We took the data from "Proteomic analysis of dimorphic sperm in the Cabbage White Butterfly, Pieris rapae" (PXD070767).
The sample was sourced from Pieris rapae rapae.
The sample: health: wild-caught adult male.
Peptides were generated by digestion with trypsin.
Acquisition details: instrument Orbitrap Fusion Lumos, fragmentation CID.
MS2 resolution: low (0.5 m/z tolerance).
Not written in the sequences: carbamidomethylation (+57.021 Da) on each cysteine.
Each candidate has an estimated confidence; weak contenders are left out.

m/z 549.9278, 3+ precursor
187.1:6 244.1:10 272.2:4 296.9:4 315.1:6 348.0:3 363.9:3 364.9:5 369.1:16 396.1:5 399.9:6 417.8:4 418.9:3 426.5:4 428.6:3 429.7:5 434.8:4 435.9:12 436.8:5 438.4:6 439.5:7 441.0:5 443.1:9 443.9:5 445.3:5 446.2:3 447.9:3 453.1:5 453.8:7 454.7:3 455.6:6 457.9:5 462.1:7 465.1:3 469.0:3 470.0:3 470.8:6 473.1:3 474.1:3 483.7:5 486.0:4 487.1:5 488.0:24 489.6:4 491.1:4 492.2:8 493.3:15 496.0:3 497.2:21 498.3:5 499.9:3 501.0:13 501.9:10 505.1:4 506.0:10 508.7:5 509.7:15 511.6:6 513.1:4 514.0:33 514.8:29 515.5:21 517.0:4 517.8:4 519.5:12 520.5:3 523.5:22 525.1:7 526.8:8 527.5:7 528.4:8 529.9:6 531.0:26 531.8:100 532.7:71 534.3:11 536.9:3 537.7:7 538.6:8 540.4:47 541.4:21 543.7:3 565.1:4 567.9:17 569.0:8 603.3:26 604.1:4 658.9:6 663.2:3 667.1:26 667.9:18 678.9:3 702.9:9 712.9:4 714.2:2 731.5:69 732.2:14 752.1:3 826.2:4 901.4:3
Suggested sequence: DAGAQAGGGATKEEMVR
Posterior probability: 99%
Other candidates: none in contention
Chemical formula: C65H110N22O26S; Calculated mass: 1646.7682 Da; Intensity explained: 25%; Cleavages seen: 7 of 16; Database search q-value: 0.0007
Interpreted peaks:
187.1	b2
244.1	b3
315.1	b4
443.1	b5
488.0	y15^3+
493.3	b12^2+
497.2	b6-NH3
498.3	b6-NH3 13C
514.0	b6
534.3	y4
567.9	y11^2+
603.3	y12^2+
702.9	y14^2+
731.5	y15^2+